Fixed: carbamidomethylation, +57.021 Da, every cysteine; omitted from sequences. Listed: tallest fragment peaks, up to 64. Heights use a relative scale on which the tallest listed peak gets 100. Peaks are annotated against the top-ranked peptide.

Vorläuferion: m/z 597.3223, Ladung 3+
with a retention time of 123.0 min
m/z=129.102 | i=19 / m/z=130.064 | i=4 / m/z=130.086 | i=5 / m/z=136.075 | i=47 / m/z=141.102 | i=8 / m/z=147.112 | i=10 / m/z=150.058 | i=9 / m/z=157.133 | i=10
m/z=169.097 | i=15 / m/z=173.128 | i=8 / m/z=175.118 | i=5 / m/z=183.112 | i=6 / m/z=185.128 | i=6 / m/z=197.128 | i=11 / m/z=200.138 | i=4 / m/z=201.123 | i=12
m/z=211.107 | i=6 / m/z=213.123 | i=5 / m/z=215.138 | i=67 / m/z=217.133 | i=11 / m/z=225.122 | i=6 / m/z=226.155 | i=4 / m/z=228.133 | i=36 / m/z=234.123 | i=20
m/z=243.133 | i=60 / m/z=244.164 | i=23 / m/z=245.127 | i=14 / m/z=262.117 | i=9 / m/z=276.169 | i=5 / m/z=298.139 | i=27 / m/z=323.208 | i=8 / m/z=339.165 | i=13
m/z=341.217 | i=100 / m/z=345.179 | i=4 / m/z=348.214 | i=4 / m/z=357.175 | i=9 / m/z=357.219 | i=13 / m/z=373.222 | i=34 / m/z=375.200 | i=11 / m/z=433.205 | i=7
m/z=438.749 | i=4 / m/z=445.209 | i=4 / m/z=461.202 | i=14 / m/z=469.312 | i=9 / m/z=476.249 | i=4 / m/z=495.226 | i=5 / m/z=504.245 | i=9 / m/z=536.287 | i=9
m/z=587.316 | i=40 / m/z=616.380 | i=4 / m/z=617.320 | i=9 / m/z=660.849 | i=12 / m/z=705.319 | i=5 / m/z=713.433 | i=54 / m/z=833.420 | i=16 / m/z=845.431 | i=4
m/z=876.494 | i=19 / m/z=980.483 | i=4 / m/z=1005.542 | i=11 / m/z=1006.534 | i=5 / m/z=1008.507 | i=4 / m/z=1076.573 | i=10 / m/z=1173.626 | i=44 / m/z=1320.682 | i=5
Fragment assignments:
y1-H2O	129.102
y1-NH3	130.086
Imm-Y	136.075
internal-PA-CO	141.102
y1	147.112
internal-PA	169.097
internal-IN-CO	200.138
a2	215.138
internal-FP-CO	217.133
b2-H2O	225.122
y2-H2O	226.155
internal-IN	228.133
internal-NF-CO	234.123
b2	243.133
y2	244.164
internal-FP	245.127
internal-NF	262.117
internal-FK	276.169
internal-PAE	298.139
y3-H2O	323.208
internal-EIN-H2O	339.165
y3	341.217
internal-EIN	357.175
y6(2+)	357.219
internal-PFK	373.222
internal-INF	375.200
y7(2+)	438.749
internal-FPAE	445.209
internal-PAEY	461.202
y4	469.312
internal-EINF	504.245
internal-YPFK	536.287
y10(2+)	587.316
y5	616.380
y11(2+)	660.849
internal-PAEYPF	705.319
y6	713.433
y7	876.494
y8	1005.542
y9	1076.573
y10	1173.626
y11	1320.682
Peptide call: IEINFPAEYPFKPPK (almost certain)
Mods: none; Chemical formula: C88H128N18O22; Monoisotopic mass: 1788.9451 Da; Bond coverage: 12 of 14; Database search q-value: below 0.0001; Protein: Ubiquitin-conjugating enzyme E2 L3 (Ube2l3, P68037); Location: 53-67; Observed mass: 1788.945 Da; Order taken from the database: I1-E2, I3-N4

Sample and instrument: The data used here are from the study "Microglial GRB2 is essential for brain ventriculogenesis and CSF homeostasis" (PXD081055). In terms of species, the sample is from Mus musculus. The sample: material: whole brain; genotype: microglia-specific Grb2 knockout (Cx3cr1-Cre Grb2 fl/fl); health: hydrocephalus. The digestion used trypsin. Acquisition details: instrument Q Exactive Plus, fragmentation HCD.